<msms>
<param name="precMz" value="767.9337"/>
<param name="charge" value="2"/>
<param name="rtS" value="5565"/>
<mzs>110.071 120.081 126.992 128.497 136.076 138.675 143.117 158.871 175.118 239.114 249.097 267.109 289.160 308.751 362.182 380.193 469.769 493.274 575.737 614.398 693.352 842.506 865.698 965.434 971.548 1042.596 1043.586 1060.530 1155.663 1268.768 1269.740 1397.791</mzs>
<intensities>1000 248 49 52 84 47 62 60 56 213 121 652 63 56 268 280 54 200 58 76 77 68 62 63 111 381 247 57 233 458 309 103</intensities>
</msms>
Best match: HELIAEIDVLLGGR (prob. 99%)
PTMs: none
Formula: C68H115N19O21
Calculated monoisotopic mass: 1533.8515 Da
Precursor error: +0.9 ppm
Intensity explained: 74%
Bonds covered: 9 of 13
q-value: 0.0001
Organism: Helicobacter pylori
Neutral mass: 1533.853 Da
Explained peaks: 175.118 (y1), 289.160 (y3), 614.398 (y6), 842.506 (y8), 971.548 (y9), 1042.596 (y10), 1155.663 (y11), 1268.768 (y12), 1397.791 (y13), 267.109 (b2), 380.193 (b3), 493.274 (b4), 693.352 (b6), 249.097 (b2-H2O), 362.182 (b3-H2O), 239.114 (a2), 110.071 (imm(H))

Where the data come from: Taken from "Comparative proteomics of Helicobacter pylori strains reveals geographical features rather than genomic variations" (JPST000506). The sample: organism: Helicobacter pylori. enzyme=trypsin.